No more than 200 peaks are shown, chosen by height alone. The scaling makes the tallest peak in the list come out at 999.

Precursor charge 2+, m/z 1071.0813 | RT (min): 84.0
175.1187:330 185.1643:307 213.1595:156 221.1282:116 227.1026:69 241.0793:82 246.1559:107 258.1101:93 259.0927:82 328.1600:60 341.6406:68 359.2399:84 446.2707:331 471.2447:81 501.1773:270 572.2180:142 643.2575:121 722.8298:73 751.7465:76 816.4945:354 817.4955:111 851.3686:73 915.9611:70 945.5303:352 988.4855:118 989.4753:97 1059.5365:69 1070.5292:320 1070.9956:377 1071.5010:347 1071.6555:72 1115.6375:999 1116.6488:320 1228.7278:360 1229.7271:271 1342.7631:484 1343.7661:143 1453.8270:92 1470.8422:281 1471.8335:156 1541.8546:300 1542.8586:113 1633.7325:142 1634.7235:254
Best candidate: VLEEQAQNLGLEGTLVSLAR at M+1 (prob. 90%)
Elemental formula: C92H158N26O32 | Cleavages seen: 13 of 19 | Taxon: Homo sapiens | Observed mass: 2140.148 Da (M+1 peak) | Order taken from the database: V1-L2, G10-L11, G13-V16
Ions assigned:
175.12: y1
246.16: y2
359.24: y3
446.27: y4
816.49: y8
945.53: y9
1115.64: y11
1228.73: y12
1342.76: y13
1470.84: y14
1541.85: y15
213.16: b2
471.24: b4
185.16: a2
241.08: EE-H2O internal
258.11: EQ internal
259.09: EE internal
328.16: QAQ internal
817.50: y8 M+1
1116.65: y11 M+1
1229.73: y12 M+1
1343.77: y13 M+1
1471.83: y14 M+1
1542.86: y15 M+1

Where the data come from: The material is from Homo sapiens. Recorded for this sample: clinical group: rheumatoid arthritis; material: CD19+ B cells; treatment: tocilizumab; time: 4 months; method: LC-MS/MS Q Exactive. Protease used: trypsin. Fragmentation type: HCD.